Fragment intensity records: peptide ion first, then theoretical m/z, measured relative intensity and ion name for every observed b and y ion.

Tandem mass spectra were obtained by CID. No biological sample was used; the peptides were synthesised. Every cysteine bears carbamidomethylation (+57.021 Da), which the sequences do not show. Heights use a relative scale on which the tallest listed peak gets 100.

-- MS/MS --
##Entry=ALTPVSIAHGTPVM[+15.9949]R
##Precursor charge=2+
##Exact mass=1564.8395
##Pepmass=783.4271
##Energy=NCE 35
# M/Z	relative abundance %	Ion
286.176	3	b3
322.154	2	y2
383.229	1	b4
421.223	2	y3
482.297	2	b5
518.276	23	y4
542.782	6	y10^2+
569.329	3	b6
573.319	1	b12^2+
592.316	2	y11^2+
619.323	8	y5
622.854	3	b13^2+
640.843	100	y12^2+
676.345	35	y6
682.413	13	b7
691.366	30	y13^2+
696.371	5	b14^2+
747.909	6	y14^2+
753.451	9	b8
813.404	34	y7
884.441	33	y8
890.509	23	b9
947.531	12	b10
997.525	8	y9
1048.579	23	b11
1084.557	13	y10
1183.625	3	y11
1244.700	2	b13
1280.678	15	y12
1381.726	1	y13
1391.735	3	b14

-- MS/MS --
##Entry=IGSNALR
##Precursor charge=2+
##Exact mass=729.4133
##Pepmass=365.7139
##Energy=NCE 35
# M/Z	relative abundance %	Ion
171.113	59	b2
175.119	14	y1
237.145	4	y4^2+
258.145	15	b3
280.661	6	y5^2+
288.203	29	y2
309.172	4	y6^2+
359.240	74	y3
372.188	2	b4
443.225	9	b5
473.283	16	y4
556.309	9	b6
560.315	85	y5
617.337	100	y6

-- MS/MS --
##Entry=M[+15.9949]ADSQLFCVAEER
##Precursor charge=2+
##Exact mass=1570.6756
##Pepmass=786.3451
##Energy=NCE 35
# M/Z	relative abundance %	Ion
304.162	17	y2
334.107	7	b3
421.139	6	b4
433.204	26	y3
504.241	52	y4
549.197	10	b5
603.310	23	y5
662.281	30	b6
763.340	81	y6
809.350	21	b7
910.409	100	y7
969.380	9	b8
1023.493	51	y8
1068.449	27	b9
1139.486	18	b10
1151.551	15	y9
1238.583	23	y10
1268.529	11	b11
1353.610	14	y11
1397.571	6	b12
1424.647	1	y12

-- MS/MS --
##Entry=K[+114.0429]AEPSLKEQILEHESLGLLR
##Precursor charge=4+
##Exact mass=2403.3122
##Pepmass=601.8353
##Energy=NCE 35
# M/Z	relative abundance %	Ion
286.200	1	y5^2+
288.203	2	y2
314.182	6	b2
329.716	1	y6^2+
401.287	2	y3
443.225	20	b3
458.309	17	y4
462.767	17	y8^2+
499.269	3	b8^2+
527.288	3	y9^2+
540.278	22	b4
555.649	3	y14^3+
563.299	6	b9^2+
571.393	9	y5
583.830	63	y10^2+
593.344	10	y15^3+
611.983	10	b15^3+
619.841	3	b10^2+
622.355	3	y16^3+
627.310	3	b5
640.372	7	y11^2+
649.678	8	b16^3+
654.705	100	y17^3+
658.425	25	y6
668.685	2	b17^3+
676.383	2	b11^2+
697.720	11	y18^3+
704.401	5	y12^2+
706.379	2	b18^3+
721.399	10	y19^3+
740.394	12	b6
744.074	2	b19^3+
768.923	11	y13^2+
787.467	15	y7
809.433	5	b13^2+
832.970	7	y14^2+
868.489	2	b7
889.512	2	y15^2+
917.471	1	b15^2+
924.526	4	y8
981.555	3	y17^2+
1002.523	2	b17^2+
1053.569	2	y9
1059.066	2	b18^2+

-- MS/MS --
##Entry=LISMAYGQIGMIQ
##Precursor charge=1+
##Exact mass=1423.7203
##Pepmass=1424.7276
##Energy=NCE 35
# M/Z	relative abundance %	Ion
516.285	2	b5
679.348	2	b6
689.365	2	y6
736.370	2	b7
746.387	7	y7
864.428	13	b8
909.450	6	y8
977.512	29	b9
980.487	8	y9
1034.534	25	b10
1111.527	2	y10
1165.574	49	b11
1198.559	8	y11
1278.658	100	b12

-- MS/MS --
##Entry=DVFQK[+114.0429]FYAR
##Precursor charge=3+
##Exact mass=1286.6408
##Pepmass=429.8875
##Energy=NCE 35
# M/Z	relative abundance %	Ion
175.119	1	y1
205.113	1	y3^2+
215.103	15	b2
246.156	5	y2
278.648	3	y4^2+
362.171	3	b3
366.687	10	b5^2+
399.716	8	y5^2+
409.219	26	y3
440.222	5	b6^2+
463.746	4	y6^2+
490.230	3	b4
521.753	2	b7^2+
537.280	100	y7^2+
556.288	12	y4
557.272	4	b8^2+
586.814	3	y8^2+
732.367	2	b5

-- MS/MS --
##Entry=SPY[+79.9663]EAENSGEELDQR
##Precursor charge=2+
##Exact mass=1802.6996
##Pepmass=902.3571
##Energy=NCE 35
# M/Z	relative abundance %	Ion
303.178	67	y2
418.204	28	y3
423.701	1	y7^2+
428.122	12	b3
531.289	33	y4
557.164	43	b4
588.760	1	y10^2+
624.279	3	y11^2+
628.201	34	b5
660.331	56	y5
688.800	2	y12^2+
757.244	49	b6
789.374	21	y6
810.315	7	y13^2+
846.395	83	y7
858.841	44	y14^2+
871.287	56	b7
933.427	98	y8
958.319	18	b8
1015.340	4	b9
1047.470	100	y9
1144.383	22	b10
1176.513	72	y10
1247.550	57	y11
1273.426	25	b11
1376.592	32	y12
1386.510	20	b12
1501.537	80	b13
1619.622	7	y13
1629.595	11	b14

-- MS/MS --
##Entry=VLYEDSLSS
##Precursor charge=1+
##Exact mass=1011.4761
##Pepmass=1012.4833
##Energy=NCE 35
# M/Z	relative abundance %	Ion
376.223	1	b3
505.266	4	b4
508.225	3	y5
620.293	14	b5
637.268	5	y6
707.325	20	b6
800.331	16	y7
820.409	100	b7
907.441	43	b8
913.415	4	y8

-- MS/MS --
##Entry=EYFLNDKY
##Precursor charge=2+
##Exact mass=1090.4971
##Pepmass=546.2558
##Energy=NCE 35
# M/Z	relative abundance %	Ion
182.081	36	y1
293.113	12	b2
310.176	13	y2
400.203	36	y6^2+
425.203	51	y3
440.182	7	b3
455.719	28	b7^2+
481.735	2	y7^2+
539.246	100	y4
652.330	46	y5
667.309	2	b5
782.336	4	b6
799.398	45	y6
910.430	15	b7

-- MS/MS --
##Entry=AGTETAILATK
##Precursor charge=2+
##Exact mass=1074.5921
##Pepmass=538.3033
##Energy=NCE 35
# M/Z	relative abundance %	Ion
230.114	10	b3
248.160	30	y2
319.198	60	y3
359.156	20	b4
432.282	60	y4
460.204	10	b5
474.274	70	y9^2+
545.366	50	y5
616.403	70	y6
644.325	30	b7
717.451	100	y7
757.409	40	b8
828.446	40	b9
846.493	30	y8
929.494	10	b10